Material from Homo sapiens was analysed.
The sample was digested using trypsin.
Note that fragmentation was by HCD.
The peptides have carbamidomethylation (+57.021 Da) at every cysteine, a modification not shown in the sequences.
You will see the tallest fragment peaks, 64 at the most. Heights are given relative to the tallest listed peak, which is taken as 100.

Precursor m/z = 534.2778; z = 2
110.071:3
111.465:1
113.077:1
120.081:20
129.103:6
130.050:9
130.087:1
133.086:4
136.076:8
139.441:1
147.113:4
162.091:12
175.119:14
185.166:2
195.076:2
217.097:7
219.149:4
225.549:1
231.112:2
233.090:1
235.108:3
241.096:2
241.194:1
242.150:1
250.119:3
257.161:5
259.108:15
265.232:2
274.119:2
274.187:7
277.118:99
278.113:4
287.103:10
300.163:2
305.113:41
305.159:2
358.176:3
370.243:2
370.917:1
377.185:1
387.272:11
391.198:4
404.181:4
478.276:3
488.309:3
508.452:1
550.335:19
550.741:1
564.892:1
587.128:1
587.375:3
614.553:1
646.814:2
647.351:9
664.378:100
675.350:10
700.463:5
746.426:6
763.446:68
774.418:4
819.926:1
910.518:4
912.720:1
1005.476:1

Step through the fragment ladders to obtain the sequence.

The precursor ion at m/z 534.2778 carries charge 2+, so its neutral mass is 1066.541 Da.

Take water plus a proton (19.018) as the start and read the y series from the C-terminus:
y1 175.119: +156.101 = R
y2 274.187: +99.068 = V
y3 387.272: +113.085 = L/I
y4 550.335: +163.063 = Y
y5 664.378: +114.043 = N
y6 763.446: +99.068 = V
y7 910.518: +147.072 = F
Last y ion to MH+: 157.03 = D with the terminal +42.01

Stepping through the b ions from the N-terminus, beginning from a proton (1.007):
b? 305.113: +304.106 = residues not identified by this step
b? 404.181: +99.068 = V

(+42.01)-DFVNYLVR matches; calculated mass 1066.545 Da. Telling L from I takes more than these masses.

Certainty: very high, 99%
What each peak is: [(175.119, "y1 +R"), (274.187, "y2 +V"), (387.272, "y3 +L"), (550.335, "y4 +Y"), (664.378, "y5 +N"), (763.446, "y6 +V"), (910.518, "y7 +F"), (305.113, "b2 +(+42.01)-DF"), (404.181, "b3 +V"), (257.161, "y2-NH3"), (370.243, "y3-NH3"), (647.351, "y5-NH3"), (746.426, "y6-NH3"), (287.103, "b2-H2O"), (130.050, "a1"), (277.118, "a2"), (250.119, "int(NY-CO)"), (278.113, "int(NY)"), (377.185, "int(VNY)"), (391.198, "int(NYL)"), (120.081, "F immonium"), (136.076, "Y immonium")]